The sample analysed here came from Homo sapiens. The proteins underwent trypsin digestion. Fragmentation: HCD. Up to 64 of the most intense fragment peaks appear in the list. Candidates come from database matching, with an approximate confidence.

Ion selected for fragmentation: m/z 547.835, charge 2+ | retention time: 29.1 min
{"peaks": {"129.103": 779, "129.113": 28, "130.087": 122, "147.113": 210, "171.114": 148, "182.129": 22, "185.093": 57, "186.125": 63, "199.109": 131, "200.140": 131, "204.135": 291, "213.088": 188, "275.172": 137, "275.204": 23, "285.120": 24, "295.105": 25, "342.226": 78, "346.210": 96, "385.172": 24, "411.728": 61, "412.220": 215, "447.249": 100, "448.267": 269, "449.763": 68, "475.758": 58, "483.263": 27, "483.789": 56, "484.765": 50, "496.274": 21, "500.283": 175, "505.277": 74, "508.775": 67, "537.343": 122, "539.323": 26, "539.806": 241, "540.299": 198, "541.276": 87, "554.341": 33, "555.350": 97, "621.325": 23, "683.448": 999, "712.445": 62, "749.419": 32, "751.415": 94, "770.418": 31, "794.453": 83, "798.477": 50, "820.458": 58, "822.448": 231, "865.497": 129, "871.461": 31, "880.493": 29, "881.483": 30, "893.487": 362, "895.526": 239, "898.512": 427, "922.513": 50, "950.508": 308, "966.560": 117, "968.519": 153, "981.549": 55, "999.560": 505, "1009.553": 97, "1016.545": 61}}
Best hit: KAPDPPTLKK (prob. 0.99)
Modified residues: none; Calculated mass: 1093.6495 Da; Explained intensity: 40%; Backbone bonds with an ion: 6 of 9
Assignments: 147.113 [y_1]; 683.448 [y_6]; 342.226 [y_6^2]; 798.477 [y_7]; 895.526 [y_8]; 448.267 [y_8^2]; 966.560 [y_9]; 483.789 [y_9^2]; 200.140 [b_2]; 412.220 [b_4]; 820.458 [b_8]; 129.103 [y_1-H2O]; 130.087 [y_1-NH3]; 182.129 [b_2-H2O]; 539.323 [precursor-NH3^2]; 537.343 [int(PPTLK)]; 621.325 [int(PDPPTL)]